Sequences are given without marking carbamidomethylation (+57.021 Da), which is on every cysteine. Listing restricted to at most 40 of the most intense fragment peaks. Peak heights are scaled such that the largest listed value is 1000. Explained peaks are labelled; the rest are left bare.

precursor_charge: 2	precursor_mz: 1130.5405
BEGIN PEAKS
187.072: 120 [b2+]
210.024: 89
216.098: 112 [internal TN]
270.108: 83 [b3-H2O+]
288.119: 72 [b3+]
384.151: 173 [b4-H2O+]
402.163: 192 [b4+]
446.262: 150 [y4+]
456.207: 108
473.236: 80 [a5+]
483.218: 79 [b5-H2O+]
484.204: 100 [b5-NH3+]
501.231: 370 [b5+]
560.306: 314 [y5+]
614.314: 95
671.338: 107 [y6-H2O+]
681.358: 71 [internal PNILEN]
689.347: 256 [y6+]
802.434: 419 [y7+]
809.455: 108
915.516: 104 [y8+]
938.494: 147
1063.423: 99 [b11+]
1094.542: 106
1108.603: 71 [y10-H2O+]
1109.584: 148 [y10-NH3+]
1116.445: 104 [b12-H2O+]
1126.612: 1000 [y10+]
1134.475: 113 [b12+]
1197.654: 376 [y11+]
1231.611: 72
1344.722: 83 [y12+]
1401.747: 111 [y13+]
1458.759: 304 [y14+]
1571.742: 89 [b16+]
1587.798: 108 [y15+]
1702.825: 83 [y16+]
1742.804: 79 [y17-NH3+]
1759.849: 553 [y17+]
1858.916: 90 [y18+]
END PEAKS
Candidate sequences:
- DATNVGDEGGFAPNILENKEGL | 0.99
Modified residues: none; Molecular formula: C96H150N26O37; Calculated mass: 2259.0655 Da; Error: +0.4 ppm; Explained intensity: 90%; Backbone bonds with an ion: 16 of 21; Source protein: Alpha-enolase (ENO1, P06733); Protein positions: 203-224; Measured neutral mass: 2259.066 Da; Residues the ladder does not order: D1-A2, P13-N14, K19-L22

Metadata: The sample was obtained from Homo sapiens. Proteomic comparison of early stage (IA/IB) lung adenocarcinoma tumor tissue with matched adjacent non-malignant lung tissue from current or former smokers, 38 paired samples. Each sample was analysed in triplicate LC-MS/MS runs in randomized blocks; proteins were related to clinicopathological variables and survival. Experimental condition: material: lung tissue; clinical group: lung adenocarcinoma tumor; method: nanoLC-MS/MS, Q Exactive Plus, data-dependent, label-free. MS2 fragmentation method: HCD.